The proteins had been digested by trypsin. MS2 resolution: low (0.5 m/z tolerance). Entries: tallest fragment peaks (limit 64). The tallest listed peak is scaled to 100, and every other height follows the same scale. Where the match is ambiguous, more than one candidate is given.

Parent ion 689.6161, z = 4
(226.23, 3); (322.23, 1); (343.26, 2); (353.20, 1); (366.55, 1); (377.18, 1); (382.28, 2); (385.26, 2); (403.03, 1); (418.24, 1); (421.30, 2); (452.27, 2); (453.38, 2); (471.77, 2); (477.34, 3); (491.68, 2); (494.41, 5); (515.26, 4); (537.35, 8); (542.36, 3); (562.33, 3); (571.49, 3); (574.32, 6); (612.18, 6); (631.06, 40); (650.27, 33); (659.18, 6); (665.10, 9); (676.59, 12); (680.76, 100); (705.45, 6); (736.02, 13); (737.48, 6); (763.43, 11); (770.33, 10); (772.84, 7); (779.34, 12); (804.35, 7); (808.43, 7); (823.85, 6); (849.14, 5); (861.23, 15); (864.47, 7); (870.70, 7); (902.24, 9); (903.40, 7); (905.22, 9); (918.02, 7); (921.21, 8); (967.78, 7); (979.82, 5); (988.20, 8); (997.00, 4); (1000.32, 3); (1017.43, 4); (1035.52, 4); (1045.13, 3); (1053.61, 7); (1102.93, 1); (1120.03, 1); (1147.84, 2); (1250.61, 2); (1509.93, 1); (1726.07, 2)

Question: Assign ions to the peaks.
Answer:
537.35,y4
650.27,y5
763.43,y6
864.47,y7
1035.52,y9
542.36,b5
804.35,b7
905.22,b8
631.06,b11^2
736.02,b13^2
779.34,b14^2
861.23,b15^2
918.02,b16^2
997.00,b18^2
665.10,b18^3
1053.61,b19^2
770.33,b14-H2O^2
988.20,b18-H2O^2

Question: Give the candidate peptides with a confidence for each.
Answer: NRVDGYVTNKLPLSYNGTIIDQFK - secure, 99%

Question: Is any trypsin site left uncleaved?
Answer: Yes, 2; the enzyme did not cut after R2 and K10.

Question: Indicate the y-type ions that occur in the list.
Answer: y4, y5, y6, y7 and y9.

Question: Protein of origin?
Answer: Aminopeptidase PepS (pepS, A0A0H3K9D2), residues 264 to 287.

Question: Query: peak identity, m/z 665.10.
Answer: m/z 665.10 is identified as b18^3, representing the first 18 residues (NRVDGYVTNKLPLSYNGT), charge 3+.